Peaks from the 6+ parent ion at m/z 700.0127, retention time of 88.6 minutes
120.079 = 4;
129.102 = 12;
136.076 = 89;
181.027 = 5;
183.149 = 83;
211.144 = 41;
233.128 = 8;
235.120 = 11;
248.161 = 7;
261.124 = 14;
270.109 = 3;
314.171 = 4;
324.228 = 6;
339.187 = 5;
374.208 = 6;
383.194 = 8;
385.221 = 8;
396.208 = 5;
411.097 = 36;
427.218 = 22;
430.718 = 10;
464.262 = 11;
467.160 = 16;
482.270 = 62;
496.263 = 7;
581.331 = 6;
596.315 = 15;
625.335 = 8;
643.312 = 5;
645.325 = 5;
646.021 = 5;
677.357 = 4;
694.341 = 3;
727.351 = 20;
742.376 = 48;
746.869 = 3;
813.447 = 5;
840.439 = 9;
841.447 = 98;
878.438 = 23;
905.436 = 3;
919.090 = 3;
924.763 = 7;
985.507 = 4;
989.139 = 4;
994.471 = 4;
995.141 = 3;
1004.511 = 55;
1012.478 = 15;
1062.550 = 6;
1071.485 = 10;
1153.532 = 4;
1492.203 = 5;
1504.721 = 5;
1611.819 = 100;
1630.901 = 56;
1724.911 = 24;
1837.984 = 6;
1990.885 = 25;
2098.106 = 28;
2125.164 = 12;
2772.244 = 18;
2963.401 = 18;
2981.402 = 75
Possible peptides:
  VPYPN[+0.9840]GIVYPLPLTDIHNSLAADNDKNSYGDLMNPHTK, fair, 80%
What each peak is:
m/z 129.102: y1-H2O
m/z 136.076: imm Y
m/z 183.149: int PL-CO
m/z 211.144: int PL
m/z 233.128: y4-NH3++
m/z 235.120: int PH
m/z 248.161: y2
m/z 261.124: int PY
m/z 270.109: int PN[+0.9840]G
m/z 324.228: int LPL
m/z 374.208: int YPL
m/z 383.194: int PN[+0.9840]GI
m/z 385.221: y3
m/z 427.218: int PLTD
m/z 464.262: y4-H2O
m/z 482.270: y4
m/z 596.315: y5
m/z 643.312: int PYPN[+0.9840]GI
m/z 645.325: int PN[+0.9840]GIVY
m/z 677.357: int PLTDIH
m/z 727.351: y6
m/z 742.376: b7
m/z 813.447: a8
m/z 840.439: y7
m/z 841.447: b8
m/z 994.471: y27+++
m/z 1004.511: b9
m/z 1012.478: y9
m/z 1504.721: y13
m/z 1990.885: y18
m/z 2963.401: y27-H2O
m/z 2981.402: y27

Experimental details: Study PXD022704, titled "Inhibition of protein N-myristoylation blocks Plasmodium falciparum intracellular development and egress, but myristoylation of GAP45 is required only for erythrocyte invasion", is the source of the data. The sample derives from Plasmodium falciparum 3D7. The study tests how inhibiting N-myristoyltransferase with IMP-1002 during schizogony affects protein myristoylation in synchronized blood-stage Plasmodium falciparum. Parasites were metabolically labelled with the myristic acid analogue YnMyr for 11 hours (34 to 45 hours post-invasion) in the presence of IMP-1002 or DMSO. Labelled proteins were click-tagged, enriched on neutravidin and quantified label-free, with 3 biological replicates each injected 3 times. Experimental condition: strain: 3D7; material: schizont-stage parasites (saponin-lysed infected erythrocytes); treatment: vehicle (DMSO); time: 11 hours labelling, 34 to 45 hours post-invasion; medium: RPMI 1640 with Albumax II; extract: YnMyr-labelled proteins, neutravidin enriched. Proteins were cut into peptides with trypsin. The instrument was Q Exactive.